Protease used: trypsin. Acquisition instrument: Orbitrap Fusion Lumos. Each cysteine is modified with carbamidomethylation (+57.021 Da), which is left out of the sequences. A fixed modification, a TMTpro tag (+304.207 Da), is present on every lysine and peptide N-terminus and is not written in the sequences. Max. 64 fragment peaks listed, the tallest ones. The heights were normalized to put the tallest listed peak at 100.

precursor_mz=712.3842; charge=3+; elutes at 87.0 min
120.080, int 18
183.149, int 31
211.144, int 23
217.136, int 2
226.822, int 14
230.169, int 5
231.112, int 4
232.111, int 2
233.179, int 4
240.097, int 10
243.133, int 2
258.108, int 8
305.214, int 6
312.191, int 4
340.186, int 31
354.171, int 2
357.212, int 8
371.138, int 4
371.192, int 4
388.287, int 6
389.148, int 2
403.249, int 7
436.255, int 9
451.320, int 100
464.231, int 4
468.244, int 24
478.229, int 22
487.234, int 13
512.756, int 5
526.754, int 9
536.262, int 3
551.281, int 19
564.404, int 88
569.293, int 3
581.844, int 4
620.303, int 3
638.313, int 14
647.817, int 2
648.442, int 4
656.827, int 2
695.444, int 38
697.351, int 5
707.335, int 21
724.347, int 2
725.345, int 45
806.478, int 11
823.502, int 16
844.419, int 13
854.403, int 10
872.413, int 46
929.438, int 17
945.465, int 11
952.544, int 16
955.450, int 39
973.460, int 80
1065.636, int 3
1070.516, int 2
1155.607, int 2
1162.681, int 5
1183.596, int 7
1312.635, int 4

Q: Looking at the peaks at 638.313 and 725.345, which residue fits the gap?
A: Difference 87.032, in line with serine (S) (residue mass 87.032).

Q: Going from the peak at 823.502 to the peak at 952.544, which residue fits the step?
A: A gap of 129.042 fits glutamate (E), residue mass 129.043.

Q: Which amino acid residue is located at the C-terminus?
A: K, that is, lysine.

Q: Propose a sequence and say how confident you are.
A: MDSSFTPIEQMLK
P(correct): 99%

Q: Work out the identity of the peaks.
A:
120.080 → immonium F
183.149 → int(PI-28)
211.144 → int(PI)
240.097 → int(EQ-18)
243.133 → int(IE)
258.108 → int(EQ)
305.214 → tag ion
312.191 → int(TPI)
340.186 → int(PIE)
371.138 → int(EQM-18)
371.192 → int(IEQ)
389.148 → int(EQM)
436.255 → b(1)
451.320 → y(1)
468.244 → int(PIEQ)
551.281 → b(2)
564.404 → y(2)
581.844 → y(7)(2+)
620.303 → b(3)-18
638.313 → b(3)
695.444 → y(3)
697.351 → a(4)
707.335 → b(4)-18
725.345 → b(4)
806.478 → y(4)-17
823.502 → y(4)
844.419 → a(5)
854.403 → b(5)-18
872.413 → b(5)
945.465 → a(6)
952.544 → y(5)
955.450 → b(6)-18
973.460 → b(6)
1065.636 → y(6)
1070.516 → b(7)
1155.607 → a(8)
1162.681 → y(7)
1183.596 → b(8)
1312.635 → b(9)

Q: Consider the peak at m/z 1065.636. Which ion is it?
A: The ion y(6) gives the peak at m/z 1065.636; it corresponds to the last 6 residues (IEQMLK), charge 1+.

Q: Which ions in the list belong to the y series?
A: y1, y2, y3, y4, y5, y6 and y7.